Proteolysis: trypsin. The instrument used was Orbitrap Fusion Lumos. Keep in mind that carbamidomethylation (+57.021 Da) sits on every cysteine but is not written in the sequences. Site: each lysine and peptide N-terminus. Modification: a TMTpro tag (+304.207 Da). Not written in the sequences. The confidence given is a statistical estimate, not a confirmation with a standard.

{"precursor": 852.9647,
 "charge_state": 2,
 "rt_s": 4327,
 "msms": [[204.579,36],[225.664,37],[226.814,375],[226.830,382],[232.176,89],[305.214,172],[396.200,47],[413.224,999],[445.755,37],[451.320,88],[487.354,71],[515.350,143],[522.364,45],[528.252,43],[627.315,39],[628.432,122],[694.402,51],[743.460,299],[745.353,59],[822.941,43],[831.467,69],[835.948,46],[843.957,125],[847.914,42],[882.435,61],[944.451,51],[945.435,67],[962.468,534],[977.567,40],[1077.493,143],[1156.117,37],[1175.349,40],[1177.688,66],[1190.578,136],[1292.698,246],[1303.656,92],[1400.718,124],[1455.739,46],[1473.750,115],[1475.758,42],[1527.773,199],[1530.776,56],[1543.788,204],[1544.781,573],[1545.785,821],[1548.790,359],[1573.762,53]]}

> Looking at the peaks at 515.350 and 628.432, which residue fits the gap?
The spacing of 113.082 matches leucine or isoleucine (L/I), whose residue mass is 113.084.

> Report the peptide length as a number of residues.
12 amino acid residues.

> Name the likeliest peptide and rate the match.
1. PLLDSFTVDHTR	confident

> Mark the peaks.
intact tag (305.214); y3-NH3 (396.200); y3 (413.224); a2 (487.354); b2 (515.350); y4 (528.252); y5 (627.315); b3 (628.432); b4 (743.460); p-H2O 2+ (843.957); y8-H2O (944.451); y8-NH3 (945.435); y8 (962.468); b6 (977.567); y9 (1077.493); b8 (1177.688); y10 (1190.578); b9 (1292.698); y11 (1303.656)

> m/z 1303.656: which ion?
That's y11 at m/z 1303.656, in other words the last 11 residues (LLDSFTVDHTR), charge 1+.

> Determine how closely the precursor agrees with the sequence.
Using the theoretical m/z of 852.9656, one obtains an error of -1.1 ppm.

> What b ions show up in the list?
b2, b3, b4, b6, b8 and b9.